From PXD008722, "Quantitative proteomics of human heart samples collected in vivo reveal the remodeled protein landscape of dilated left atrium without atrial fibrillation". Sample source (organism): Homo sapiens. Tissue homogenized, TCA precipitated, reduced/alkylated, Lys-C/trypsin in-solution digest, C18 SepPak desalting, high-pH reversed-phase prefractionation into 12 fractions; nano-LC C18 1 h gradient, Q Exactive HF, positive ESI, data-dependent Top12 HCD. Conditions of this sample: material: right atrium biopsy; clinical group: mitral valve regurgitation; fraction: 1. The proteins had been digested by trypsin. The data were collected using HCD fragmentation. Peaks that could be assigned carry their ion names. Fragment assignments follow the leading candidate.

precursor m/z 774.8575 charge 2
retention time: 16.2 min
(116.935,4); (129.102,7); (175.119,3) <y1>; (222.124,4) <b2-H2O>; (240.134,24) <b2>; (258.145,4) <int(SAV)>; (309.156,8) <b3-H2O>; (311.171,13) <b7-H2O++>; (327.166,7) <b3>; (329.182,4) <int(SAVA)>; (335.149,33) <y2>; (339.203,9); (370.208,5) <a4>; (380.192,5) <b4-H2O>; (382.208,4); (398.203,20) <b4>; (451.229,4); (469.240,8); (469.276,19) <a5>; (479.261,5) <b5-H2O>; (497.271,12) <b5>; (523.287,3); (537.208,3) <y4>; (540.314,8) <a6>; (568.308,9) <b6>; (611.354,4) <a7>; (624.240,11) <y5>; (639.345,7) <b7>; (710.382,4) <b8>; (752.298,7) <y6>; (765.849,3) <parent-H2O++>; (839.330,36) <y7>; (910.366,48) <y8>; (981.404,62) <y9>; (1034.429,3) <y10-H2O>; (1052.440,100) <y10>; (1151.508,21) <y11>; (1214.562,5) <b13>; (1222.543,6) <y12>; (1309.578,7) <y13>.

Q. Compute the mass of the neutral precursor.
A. 1547.700 Da, calculated as (m/z − 1.00728) × 2.

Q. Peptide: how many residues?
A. A total of 15 residues.

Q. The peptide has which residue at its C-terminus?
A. Arginine, R.

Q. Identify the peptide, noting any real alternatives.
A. [Gln->pyro-Glu]-QKSAVAAASQSSDC[Carbamidomethyl]R
Conf.: confident, 99%
Other possibilities: -